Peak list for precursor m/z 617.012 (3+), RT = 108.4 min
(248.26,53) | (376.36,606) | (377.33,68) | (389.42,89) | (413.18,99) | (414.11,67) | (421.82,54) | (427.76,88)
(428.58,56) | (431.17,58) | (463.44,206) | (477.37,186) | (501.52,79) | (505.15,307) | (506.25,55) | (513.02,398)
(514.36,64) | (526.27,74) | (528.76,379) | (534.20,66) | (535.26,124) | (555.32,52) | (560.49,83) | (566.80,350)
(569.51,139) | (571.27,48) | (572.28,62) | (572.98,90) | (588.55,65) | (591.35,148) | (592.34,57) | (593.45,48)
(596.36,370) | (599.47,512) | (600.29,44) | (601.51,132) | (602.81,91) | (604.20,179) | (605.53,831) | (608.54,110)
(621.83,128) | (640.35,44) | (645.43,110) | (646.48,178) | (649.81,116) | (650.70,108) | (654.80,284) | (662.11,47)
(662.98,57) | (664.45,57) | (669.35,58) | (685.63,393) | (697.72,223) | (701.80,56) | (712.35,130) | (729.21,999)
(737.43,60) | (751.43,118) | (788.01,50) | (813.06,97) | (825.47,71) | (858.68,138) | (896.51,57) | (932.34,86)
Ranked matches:
1) (+229.16)-HFPGWVALWLHTR | 90%
Modified residues: a TMT 6/10/11-plex tag on the N-terminus; Formula: C88[13C]4H130N23[15N]O17; Theoretical neutral mass: 1848.0150 Da; Bonds covered: 8 of 12; Species: Homo sapiens; Observed mass: 1848.014 Da; Order not shown by the fragments: H1-F2, P3-G4, H11-R13
Labelled peaks: 413.18 (y3), 526.27 (y4), 712.35 (y5), 825.47 (y6), 896.51 (y7), 591.35 (y9++), 514.36 (b2), 427.76 (b5++), 477.37 (b6++), 513.02 (b7++), 569.51 (b8++), 560.49 (b8-H2O++)

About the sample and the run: Biological source: Homo sapiens. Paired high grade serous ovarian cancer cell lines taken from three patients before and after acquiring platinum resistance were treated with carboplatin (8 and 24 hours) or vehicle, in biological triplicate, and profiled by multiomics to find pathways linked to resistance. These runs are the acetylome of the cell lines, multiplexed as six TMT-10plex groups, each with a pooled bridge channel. Recorded for this sample: material: cells; health: high grade serous ovarian cancer; extract: acetyl-lysine peptide enrichment (acetylome); multiplexed conditions: cell line pairs (platinum-sensitive and resistant), carboplatin 8 h, 24 h or vehicle, plus bridge channel. Proteolysis was carried out with trypsin. Note that the data were acquired on Orbitrap Fusion with CID fragmentation. Fragment masses are of low resolution, good to about 0.5 m/z.